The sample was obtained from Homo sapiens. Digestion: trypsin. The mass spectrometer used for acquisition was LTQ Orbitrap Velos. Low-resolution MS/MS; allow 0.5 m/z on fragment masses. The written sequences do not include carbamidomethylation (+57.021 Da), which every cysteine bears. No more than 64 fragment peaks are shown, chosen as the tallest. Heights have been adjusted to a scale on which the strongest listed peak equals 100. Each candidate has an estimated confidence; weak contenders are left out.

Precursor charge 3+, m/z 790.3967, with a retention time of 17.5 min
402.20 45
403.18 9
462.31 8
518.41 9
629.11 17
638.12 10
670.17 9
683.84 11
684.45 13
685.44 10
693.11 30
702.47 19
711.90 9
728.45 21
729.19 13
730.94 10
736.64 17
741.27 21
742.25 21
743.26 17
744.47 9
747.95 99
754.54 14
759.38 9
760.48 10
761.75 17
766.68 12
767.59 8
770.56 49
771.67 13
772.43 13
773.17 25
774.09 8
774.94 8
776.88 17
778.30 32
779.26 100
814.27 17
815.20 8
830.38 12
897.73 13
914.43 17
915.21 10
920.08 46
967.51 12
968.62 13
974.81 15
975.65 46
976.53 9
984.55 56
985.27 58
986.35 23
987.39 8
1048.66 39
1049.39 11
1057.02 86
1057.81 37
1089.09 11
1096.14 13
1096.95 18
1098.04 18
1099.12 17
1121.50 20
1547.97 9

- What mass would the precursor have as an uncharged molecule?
  The expression (m/z − 1.00728) × 3 evaluates to 2368.168 Da.

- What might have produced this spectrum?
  {"KKFQGIKHECQANGPEDLNR": "firm, 99%"}

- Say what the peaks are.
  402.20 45 y3
403.18 9 y3 13C
462.31 8 b11^3
518.41 9 n/a
629.11 17 n/a
638.12 10 n/a
670.17 9 n/a
683.84 11 b11-H2O^2
684.45 13 n/a
685.44 10 n/a
693.11 30 b11^2
702.47 19 b6
711.90 9 n/a
728.45 21 b12^2
729.19 13 n/a
730.94 10 n/a
736.64 17 n/a
741.27 21 n/a
742.25 21 n/a
743.26 17 n/a
744.47 9 n/a
747.95 99 y19^3
754.54 14 n/a
759.38 9 n/a
760.48 10 n/a
761.75 17 n/a
766.68 12 n/a
767.59 8 n/a
770.56 49 y13^2
771.67 13 n/a
772.43 13 n/a
773.17 25 n/a
774.09 8 n/a
774.94 8 n/a
776.88 17 n/a
778.30 32 n/a
779.26 100 n/a
814.27 17 b14^2
815.20 8 n/a
830.38 12 b7
897.73 13 n/a
914.43 17 y8
915.21 10 n/a
920.08 46 n/a
967.51 12 b8 or y9-H2O
968.62 13 n/a
974.81 15 n/a
975.65 46 b17-H2O^2
976.53 9 n/a
984.55 56 b17^2
985.27 58 y9
986.35 23 y9 13C
987.39 8 n/a
1048.66 39 n/a
1049.39 11 n/a
1057.02 86 y18^2
1057.81 37 n/a
1089.09 11 b19-H2O^2
1096.14 13 n/a
1096.95 18 n/a
1098.04 18 n/a
1099.12 17 n/a
1121.50 20 y19^2
1547.97 9 n/a

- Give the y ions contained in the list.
  y3, y8, y9, y13, y18 and y19.

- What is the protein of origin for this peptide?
  Destrin (DSTN, P60981), residues 126 to 145.

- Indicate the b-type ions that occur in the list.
  b6, b7, b11, b12, b14 and b17.